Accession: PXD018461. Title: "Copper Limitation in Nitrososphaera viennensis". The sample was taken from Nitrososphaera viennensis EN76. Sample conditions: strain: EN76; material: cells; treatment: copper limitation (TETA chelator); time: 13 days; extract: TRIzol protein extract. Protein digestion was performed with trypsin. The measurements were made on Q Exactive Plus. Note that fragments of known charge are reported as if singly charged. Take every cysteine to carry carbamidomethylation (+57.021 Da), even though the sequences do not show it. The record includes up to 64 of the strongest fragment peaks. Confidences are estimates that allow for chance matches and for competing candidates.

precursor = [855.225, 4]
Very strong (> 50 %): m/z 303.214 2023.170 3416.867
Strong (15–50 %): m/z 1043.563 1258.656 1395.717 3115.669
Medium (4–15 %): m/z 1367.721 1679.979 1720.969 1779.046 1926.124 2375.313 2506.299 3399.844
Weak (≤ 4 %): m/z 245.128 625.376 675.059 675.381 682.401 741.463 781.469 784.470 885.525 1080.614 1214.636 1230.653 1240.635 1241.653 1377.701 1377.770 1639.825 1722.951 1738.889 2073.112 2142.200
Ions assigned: 303.214 = y2 +KR, 1367.721 = y25++, 3115.669 = b30
Proposed peptide: ILLDASALVPEILPEIASTNTVVTPHAGEYKR, probability 35%
Precursor neutral mass: 3416.871 Da